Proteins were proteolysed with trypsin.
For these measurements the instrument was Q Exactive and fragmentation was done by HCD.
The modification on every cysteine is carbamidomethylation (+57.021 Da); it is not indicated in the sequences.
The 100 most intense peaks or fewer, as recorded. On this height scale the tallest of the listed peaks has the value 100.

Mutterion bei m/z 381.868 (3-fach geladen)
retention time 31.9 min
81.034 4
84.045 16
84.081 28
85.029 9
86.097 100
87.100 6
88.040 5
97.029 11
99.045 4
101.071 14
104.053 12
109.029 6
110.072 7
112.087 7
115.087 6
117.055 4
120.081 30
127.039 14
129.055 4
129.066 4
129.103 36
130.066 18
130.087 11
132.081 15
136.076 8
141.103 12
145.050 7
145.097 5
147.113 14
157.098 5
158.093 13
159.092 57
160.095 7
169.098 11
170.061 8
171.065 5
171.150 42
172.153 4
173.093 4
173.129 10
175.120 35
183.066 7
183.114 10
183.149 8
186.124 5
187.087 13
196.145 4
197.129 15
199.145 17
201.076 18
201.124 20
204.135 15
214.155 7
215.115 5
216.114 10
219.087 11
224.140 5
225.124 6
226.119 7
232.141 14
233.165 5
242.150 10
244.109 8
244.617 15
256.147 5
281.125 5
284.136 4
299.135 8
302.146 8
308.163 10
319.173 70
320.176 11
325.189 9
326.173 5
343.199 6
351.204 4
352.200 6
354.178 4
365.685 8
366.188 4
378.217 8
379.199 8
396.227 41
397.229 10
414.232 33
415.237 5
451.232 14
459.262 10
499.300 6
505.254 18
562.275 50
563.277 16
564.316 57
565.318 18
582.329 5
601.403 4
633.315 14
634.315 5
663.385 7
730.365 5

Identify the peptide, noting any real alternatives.
QLTAPAGWSGR
Confidence: confident

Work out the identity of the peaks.
Imm-L/I 86.097, y3 319.173, b6-H2O 564.316, Imm-W 159.092, y5 562.275, b4-H2O 396.227, y1 175.120, b4 414.232, b6-H2O iso1 565.318, y4 505.254, Imm-Q-NH3 84.045, y5 iso1 563.277, y4-NH3++ 244.617, y2 232.141, a1 101.071, y6 633.315, y1-NH3 158.093, int AP-CO 141.103, y3 iso1 320.176, int AP 169.098, int GW-CO 216.114, b4-H2O iso1 397.229, b2 242.150, b3-H2O 325.189, int GW 244.109, y7++ 365.685, y3-NH3 302.146, int PAG 226.119, a2 214.155, Imm-R-NH3 112.087, Imm-W iso1 160.095, b2-NH3 225.124, b3 343.199, Imm-L/I iso1 87.100, b4 iso1 415.237, y7 730.365, y2-NH3 215.115, b2-H2O 224.140, int TA-CO 145.097, b6 582.329, y6 iso1 634.315, b3-NH3 326.173, int TA 173.093, int AG 129.066, y7++ iso1 366.188